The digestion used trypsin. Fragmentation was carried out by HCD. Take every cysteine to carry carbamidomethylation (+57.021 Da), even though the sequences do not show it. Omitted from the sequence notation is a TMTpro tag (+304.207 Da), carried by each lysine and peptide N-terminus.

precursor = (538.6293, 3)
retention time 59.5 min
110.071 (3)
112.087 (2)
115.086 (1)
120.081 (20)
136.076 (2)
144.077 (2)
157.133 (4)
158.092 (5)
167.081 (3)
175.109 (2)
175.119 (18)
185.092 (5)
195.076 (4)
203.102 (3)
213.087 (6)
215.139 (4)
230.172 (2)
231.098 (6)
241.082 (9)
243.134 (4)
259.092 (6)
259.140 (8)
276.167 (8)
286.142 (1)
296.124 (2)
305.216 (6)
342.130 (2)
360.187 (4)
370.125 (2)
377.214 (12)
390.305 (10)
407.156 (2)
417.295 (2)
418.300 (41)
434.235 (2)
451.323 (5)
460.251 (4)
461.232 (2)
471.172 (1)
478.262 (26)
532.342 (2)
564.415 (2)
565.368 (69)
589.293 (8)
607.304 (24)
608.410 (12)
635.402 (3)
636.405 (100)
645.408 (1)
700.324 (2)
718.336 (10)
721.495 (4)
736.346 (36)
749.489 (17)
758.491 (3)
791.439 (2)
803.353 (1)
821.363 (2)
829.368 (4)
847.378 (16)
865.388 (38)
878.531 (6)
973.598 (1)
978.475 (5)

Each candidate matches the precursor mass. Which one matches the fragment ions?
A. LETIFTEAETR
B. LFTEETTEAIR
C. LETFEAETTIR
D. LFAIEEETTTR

Candidate D, LFAIEEETTTR.

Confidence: near certain
Labelled peaks: 175.119 -> y(1) +R | 276.167 -> y(2) +T | 377.214 -> y(3) +T | 478.262 -> y(4) +T | 607.304 -> y(5) +E | 736.346 -> y(6) +E | 865.388 -> y(7) +E | 978.475 -> y(8) +I | 418.300 -> b(1) +L | 565.368 -> b(2) +F | 636.405 -> b(3) +A | 749.489 -> b(4) +I | 878.531 -> b(5) +E | 158.092 -> y(1)-NH3 | 259.140 -> y(2)-NH3 | 360.187 -> y(3)-NH3 | 460.251 -> y(4)-H2O | 461.232 -> y(4)-NH3 | 589.293 -> y(5)-H2O | 718.336 -> y(6)-H2O | 847.378 -> y(7)-H2O | 390.305 -> a(1) | 608.410 -> a(3) | 721.495 -> a(4) | 175.109 -> internal TT-CO | 185.092 -> internal TT-H2O | 203.102 -> internal TT | 213.087 -> internal ET-H2O | 215.139 -> internal IE-CO | 231.098 -> internal ET | 241.082 -> internal EE-H2O | 243.134 -> internal IE | 259.092 -> internal EE | 112.087 -> imm. R-NH3 | 120.081 -> imm. F | 305.216 -> cleaved tag